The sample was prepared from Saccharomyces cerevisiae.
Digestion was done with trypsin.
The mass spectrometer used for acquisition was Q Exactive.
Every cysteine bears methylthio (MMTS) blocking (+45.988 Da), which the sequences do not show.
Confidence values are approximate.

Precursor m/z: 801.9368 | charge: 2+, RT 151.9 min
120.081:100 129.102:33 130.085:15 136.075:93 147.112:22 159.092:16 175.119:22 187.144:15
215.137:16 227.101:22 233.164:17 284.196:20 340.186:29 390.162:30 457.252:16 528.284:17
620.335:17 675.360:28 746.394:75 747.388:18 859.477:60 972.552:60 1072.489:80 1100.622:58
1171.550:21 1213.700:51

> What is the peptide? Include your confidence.
YPELQLLAFAGPQR
Assignment confidence: almost certain, 99%

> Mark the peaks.
175.119 = y1 | 457.252 = y4 | 528.284 = y5 | 675.360 = y6 | 746.394 = y7 | 859.477 = y8 | 972.552 = y9 | 1100.622 = y10 | 1213.700 = y11 | 390.162 = b3 | 227.101 = int(PE) | 340.186 = int(PEL) | 120.081 = Imm-F | 136.075 = Imm-Y

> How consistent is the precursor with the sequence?
The computed m/z is 801.9356; the error is therefore +1.5 ppm.

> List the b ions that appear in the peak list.
b3.

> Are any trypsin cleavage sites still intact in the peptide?
No.